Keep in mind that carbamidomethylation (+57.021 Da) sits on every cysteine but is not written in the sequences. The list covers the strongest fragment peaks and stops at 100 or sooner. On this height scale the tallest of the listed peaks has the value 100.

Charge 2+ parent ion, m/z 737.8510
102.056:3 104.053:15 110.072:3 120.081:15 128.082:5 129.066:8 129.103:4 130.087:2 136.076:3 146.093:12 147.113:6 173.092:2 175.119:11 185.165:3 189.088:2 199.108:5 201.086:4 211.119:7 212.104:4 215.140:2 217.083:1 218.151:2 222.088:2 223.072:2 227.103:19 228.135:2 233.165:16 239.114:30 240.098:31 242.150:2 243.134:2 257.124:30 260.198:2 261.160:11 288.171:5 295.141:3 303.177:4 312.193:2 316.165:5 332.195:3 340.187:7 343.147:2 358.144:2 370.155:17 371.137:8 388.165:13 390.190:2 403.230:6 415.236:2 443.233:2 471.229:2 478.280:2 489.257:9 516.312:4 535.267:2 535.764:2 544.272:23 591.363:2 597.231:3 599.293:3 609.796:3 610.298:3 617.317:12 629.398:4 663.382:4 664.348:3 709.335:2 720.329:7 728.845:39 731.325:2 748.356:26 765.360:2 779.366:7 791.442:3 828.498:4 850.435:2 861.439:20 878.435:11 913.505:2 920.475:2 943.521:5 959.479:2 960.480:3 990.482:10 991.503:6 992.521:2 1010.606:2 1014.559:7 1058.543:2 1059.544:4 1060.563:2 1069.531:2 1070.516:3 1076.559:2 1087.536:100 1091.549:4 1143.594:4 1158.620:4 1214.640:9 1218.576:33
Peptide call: QQMPEIMQWQR, 99%
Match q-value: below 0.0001 | From protein: YicC family protein (GPY51_16040, A0A6L9JU16) | Position in protein: 172-182 | Stretches of unproven order: none
Peak annotations: 1087.536 y8 | 728.845 precursor-H2O++ | 1218.576 y9 | 240.098 b2-NH3 | 239.114 b2-H2O | 257.124 b2 | 748.356 y5 | 544.272 y8++ | 861.439 y6 | 227.103 internal-PE | 370.155 b3-H2O | 104.053 immonium M | 388.165 b3 | 617.317 y4 | 175.119 y1 | 990.482 y7 | 489.257 y3 | 371.137 b3-NH3 | 340.187 internal-PEI | 199.108 internal-PE-CO | 303.177 y2 | 597.231 b5-NH3 | 599.293 internal-PEIMQ | 1070.516 y8-NH3 | 102.056 immonium E | 610.298 y9++ 13C | 609.796 y9++ | 471.229 internal-MPEI | 535.764 y8-H2O++ 13C | 535.267 y8-H2O++ | 358.144 internal-MPE | 709.335 b6-H2O | 243.134 internal-EI | 1069.531 y8-H2O | 731.325 y5-NH3 | 215.140 internal-EI-CO
Another precursor seems to contribute: FLAEADAQGLQALK, charge 2, m/z 737.90; its peaks: 147.113 y1 | 260.198 y2 | 261.160 b2 | 332.195 b3 | 629.398 y6 | 828.498 y8 | 943.521 y9 | 1014.559 y10 | 1143.594 y11 | 1214.640 y12

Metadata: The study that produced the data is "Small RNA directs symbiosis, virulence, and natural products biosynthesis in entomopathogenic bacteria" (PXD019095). The specimen is from Photorhabdus laumondii. Digestion was done with trypsin. Source instrument: Q Exactive.